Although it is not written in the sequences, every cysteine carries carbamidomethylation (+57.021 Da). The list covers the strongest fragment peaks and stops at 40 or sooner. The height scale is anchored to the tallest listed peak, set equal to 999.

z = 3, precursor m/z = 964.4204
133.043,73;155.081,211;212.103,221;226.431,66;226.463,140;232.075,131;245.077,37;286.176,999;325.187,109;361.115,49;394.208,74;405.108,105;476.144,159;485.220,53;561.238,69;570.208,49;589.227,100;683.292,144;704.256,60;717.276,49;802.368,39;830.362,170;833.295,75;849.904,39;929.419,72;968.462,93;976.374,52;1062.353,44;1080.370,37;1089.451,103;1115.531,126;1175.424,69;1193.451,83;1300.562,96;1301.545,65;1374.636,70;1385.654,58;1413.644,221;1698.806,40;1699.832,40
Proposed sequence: ACEDIDECSLPNICVFGTCHNLPGL (very strong, 99%)
Mods: only the fixed ones
Calculated mass: 2890.2394 Da
Share of listed intensity explained: 68%
Backbone bonds with an ion: 12 of 24
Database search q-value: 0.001
Protein: Fibrillin-1 (FBN1, P35555)
Protein positions: 1443-1467
Taxon: Homo sapiens
Order not shown by the fragments: A1-C2, C8-S9, P11-I13, C14-V15, G17-L22, P23-L25
Explained peaks: 286.18 [y3]; 968.46 [y9]; 1115.53 [y10]; 1374.64 [y12]; 1698.81 [y15]; 849.90 [y15 2+]; 232.08 [b2]; 361.12 [b3]; 476.14 [b4]; 589.23 [b5]; 704.26 [b6]; 833.30 [b7]; 1080.37 [b9]; 1193.45 [b10]; 1062.35 [b9-H2O]; 1175.42 [b10-H2O]; 561.24 [a5]; 155.08 [internal PG]; 212.10 [internal PN]; 245.08 [internal ED]; 325.19 [internal LPN]; 405.11 [internal CED]; 485.22 [internal PNIC]; 133.04 [immonium C(cam)]

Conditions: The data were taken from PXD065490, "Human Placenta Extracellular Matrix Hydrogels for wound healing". Sample origin: Homo sapiens. Sample details: material: decellularized placental extracellular matrix. The protein sample was treated with trypsin for digestion. The instrument used was Orbitrap Exploris 480.